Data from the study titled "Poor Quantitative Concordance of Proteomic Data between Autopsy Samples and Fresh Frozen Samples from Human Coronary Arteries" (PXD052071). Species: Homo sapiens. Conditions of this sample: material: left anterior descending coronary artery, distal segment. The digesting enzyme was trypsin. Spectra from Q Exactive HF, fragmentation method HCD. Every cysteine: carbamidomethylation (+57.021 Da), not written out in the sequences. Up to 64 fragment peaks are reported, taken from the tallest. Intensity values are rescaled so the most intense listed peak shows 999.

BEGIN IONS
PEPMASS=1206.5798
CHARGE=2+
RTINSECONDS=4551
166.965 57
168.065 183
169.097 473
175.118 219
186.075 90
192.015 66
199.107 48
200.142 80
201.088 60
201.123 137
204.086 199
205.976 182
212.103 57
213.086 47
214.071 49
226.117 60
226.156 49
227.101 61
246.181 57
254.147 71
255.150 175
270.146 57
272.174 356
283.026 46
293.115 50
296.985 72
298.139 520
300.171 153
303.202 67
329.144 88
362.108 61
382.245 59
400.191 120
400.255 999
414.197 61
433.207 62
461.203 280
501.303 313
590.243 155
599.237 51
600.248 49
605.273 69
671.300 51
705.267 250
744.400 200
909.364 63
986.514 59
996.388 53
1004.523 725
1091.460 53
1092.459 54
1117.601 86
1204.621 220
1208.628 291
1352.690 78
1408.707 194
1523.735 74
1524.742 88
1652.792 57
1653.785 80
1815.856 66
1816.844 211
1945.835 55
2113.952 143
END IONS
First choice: WLPAEYEDGFSLPYGWTPGVK
Match probability: 0.99
Modifications: none
Chemical formula: C117H158N24O32
Precursor error: -1.0 ppm
Bond coverage: 12 of 20
Protein: Myeloperoxidase (MPO, P05164)
Position in protein: 198-218
Organism: Homo sapiens
Residues the ladder does not order: W1-L2, P3-E5, D8-F10, P13-Y14, G15-W16, V20-K21
What each peak is:
246.181: y2+
303.202: y3+
400.255: y4+
501.303: y5+
744.400: y7+
1004.523: y9+
1117.601: y10+
1204.621: y11+
1523.735: y14+
1652.792: y15+
1815.856: y16+
300.171: b2+
382.245: y4-H2O+
986.514: y9-H2O+
272.174: a2+
254.147: internal PGV
298.139: internal PAE
461.203: internal PAEY
590.243: internal PAEYE
605.273: internal PYGWT
705.267: internal PAEYED
1524.742: y14+ 13C
1653.785: y15+ 13C